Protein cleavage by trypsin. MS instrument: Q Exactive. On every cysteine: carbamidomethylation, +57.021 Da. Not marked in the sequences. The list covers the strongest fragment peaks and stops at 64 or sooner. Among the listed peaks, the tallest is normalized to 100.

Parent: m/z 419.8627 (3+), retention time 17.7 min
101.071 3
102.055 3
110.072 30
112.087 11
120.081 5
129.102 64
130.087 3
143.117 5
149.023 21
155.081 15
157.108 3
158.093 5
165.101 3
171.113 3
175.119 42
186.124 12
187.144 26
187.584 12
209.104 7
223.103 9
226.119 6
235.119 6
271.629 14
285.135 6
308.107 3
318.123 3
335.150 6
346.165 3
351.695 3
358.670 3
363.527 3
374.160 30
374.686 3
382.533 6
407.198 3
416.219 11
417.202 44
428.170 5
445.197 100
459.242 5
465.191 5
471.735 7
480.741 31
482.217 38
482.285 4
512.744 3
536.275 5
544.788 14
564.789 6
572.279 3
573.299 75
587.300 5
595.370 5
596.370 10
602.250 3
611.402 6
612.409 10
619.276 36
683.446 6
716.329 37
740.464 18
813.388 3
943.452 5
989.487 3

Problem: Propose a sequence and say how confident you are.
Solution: RGCAPPHFCR
P(correct): 0.99

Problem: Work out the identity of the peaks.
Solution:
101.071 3 ?
102.055 3 ?
110.072 30 immonium H
112.087 11 immonium R-NH3
120.081 5 immonium F
129.102 64 ?
130.087 3 ?
143.117 5 ?
149.023 21 ?
155.081 15 ?
157.108 3 y1-H2O
158.093 5 y1-NH3
165.101 3 ?
171.113 3 ?
175.119 42 y1
186.124 12 ?
187.144 26 ?
187.584 12 b3++
209.104 7 ?
223.103 9 b4++
226.119 6 ?
235.119 6 internal PH
271.629 14 b5++
285.135 6 internal HF
308.107 3 internal FC
318.123 3 y2-NH3
335.150 6 y2
346.165 3 a3
351.695 3 ?
358.670 3 y5++
363.527 3 ?
374.160 30 b3
374.686 3 ?
382.533 6 ?
407.198 3 y6++
416.219 11 ?
417.202 44 a4
428.170 5 b4-NH3
445.197 100 b4
459.242 5 ?
465.191 5 y3-NH3
471.735 7 ?
480.741 31 ?
482.217 38 y3
482.285 4 ?
512.744 3 ?
536.275 5 ?
544.788 14 ?
564.789 6 ?
572.279 3 ?
573.299 75 ?
587.300 5 ?
595.370 5 ?
596.370 10 ?
602.250 3 y4-NH3
611.402 6 ?
612.409 10 ?
619.276 36 y4
683.446 6 ?
716.329 37 y5
740.464 18 ?
813.388 3 y6
943.452 5 ?
989.487 3 ?